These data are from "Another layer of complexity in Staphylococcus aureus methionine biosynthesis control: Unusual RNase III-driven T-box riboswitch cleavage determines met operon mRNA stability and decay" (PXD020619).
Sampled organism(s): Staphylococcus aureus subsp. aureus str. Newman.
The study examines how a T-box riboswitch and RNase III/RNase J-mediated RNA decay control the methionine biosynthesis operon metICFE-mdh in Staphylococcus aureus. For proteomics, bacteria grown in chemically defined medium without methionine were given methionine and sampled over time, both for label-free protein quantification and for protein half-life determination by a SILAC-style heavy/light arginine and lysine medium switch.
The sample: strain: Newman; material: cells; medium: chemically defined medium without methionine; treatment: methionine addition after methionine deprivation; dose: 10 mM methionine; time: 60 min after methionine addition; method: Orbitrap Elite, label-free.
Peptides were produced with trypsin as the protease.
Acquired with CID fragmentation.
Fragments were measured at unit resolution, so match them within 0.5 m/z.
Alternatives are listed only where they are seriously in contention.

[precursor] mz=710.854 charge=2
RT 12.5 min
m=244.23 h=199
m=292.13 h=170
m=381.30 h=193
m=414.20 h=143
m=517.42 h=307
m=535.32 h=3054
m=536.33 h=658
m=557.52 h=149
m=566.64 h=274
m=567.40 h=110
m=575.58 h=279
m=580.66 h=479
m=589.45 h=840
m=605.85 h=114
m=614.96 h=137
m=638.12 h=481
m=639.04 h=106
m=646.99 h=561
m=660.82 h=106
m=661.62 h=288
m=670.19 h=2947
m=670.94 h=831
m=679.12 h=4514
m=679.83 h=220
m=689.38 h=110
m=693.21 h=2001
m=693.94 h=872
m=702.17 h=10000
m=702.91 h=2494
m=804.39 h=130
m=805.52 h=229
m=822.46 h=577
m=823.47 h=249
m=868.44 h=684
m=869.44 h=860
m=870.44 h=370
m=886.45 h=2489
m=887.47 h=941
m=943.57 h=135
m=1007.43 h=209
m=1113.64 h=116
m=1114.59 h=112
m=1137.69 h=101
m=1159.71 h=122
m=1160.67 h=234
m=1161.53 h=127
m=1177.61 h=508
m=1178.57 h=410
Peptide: QREPLM(+15.99)DGPHPK [0.99]
PTMs: oxidation on M6; Chemical formula: C60H97N19O19S; Share of listed intensity explained: 55%; Bonds covered: 5 of 11; Residues whose order the peaks leave open: R2-E3, P4-D7, G8-P9, P11-K12
Annotation:
- y2, 244.23
- y3, 381.30
- y5-H2O, 517.42
- y5, 535.32
- y5 13C, 536.33
- b10++, 589.45
- y11++, 646.99
- precursor-H2O++, 702.17
- b7-H2O, 868.44
- b7-NH3, 869.44
- b7-NH3 13C, 870.44
- b7, 886.45
- b7 13C, 887.47
- y9, 1007.43
- b10-NH3, 1160.67
- b10-NH3 13C, 1161.53
- b10, 1177.61
- b10 13C, 1178.57